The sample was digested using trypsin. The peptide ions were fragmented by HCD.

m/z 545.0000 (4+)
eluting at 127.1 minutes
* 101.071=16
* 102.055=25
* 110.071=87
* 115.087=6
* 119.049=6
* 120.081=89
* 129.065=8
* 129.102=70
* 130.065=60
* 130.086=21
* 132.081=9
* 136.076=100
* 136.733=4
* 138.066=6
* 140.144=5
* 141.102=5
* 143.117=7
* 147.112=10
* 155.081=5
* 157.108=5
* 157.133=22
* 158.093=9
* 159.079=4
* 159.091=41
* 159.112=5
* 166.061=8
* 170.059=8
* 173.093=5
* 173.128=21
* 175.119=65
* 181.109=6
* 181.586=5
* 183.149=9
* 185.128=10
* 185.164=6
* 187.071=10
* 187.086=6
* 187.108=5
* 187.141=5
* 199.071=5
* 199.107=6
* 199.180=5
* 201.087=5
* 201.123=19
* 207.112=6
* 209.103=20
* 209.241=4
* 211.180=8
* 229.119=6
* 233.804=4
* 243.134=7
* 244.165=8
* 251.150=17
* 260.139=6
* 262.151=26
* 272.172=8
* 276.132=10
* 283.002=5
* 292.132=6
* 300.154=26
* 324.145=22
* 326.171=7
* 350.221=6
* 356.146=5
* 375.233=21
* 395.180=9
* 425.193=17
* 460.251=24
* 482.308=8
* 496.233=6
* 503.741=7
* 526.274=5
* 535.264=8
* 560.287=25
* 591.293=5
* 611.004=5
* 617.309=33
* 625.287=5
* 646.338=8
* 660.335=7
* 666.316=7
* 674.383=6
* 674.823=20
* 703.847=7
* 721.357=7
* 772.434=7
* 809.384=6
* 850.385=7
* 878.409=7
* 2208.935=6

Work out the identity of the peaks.
* 102.06 = immonium E
* 110.07 = immonium H
* 157.11 = y1-H2O
* 158.09 = y1-NH3
* 159.09 = immonium W
* 175.12 = y1
* 260.14 = a2
* 262.15 = y2
* 375.23 = y3
* 395.18 = internal WHA
* 425.19 = b3
* 496.23 = b4
* 503.74 = y7^2
* 535.26 = y4
* 560.29 = y8^2
* 617.31 = y9^2
* 666.32 = y10-NH3^2
* 674.82 = y10^2
* 850.39 = y6

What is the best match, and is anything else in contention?
TWHAWM(+15.99)DNIREWC(+57.02)ISR
Estimated confidence: 0.99